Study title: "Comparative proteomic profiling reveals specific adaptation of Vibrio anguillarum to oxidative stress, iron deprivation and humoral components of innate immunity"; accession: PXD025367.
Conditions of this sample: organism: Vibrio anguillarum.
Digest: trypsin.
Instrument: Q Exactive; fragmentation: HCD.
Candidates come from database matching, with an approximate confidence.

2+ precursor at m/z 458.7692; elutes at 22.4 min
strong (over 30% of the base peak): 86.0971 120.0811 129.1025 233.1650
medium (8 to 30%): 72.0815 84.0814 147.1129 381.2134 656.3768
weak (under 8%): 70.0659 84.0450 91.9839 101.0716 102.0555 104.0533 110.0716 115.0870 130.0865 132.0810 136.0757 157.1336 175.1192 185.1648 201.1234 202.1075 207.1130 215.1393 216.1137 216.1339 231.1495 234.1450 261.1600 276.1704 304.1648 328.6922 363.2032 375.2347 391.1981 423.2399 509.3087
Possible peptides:
1. FIFKFSK	near certain
Modified residues: none | Elemental formula: C48H69N9O9 | Theoretical neutral mass: 915.5218 Da | Matched intensity: 82% | Precursor neutral mass: 915.524 Da
Annotated peaks: 147.1129 -> y1, 234.1450 -> y2, 381.2134 -> y3, 509.3087 -> y4, 656.3768 -> y5, 328.6922 -> y5^2, 261.1600 -> b2, 129.1025 -> y1-H2O, 130.0865 -> y1-NH3, 216.1339 -> y2-H2O, 363.2032 -> y3-H2O, 233.1650 -> a2, 276.1704 -> FK internal, 423.2399 -> FKF internal, 84.0814 -> Imm-K-NH3, 86.0971 -> Imm-L/I, 120.0811 -> Imm-F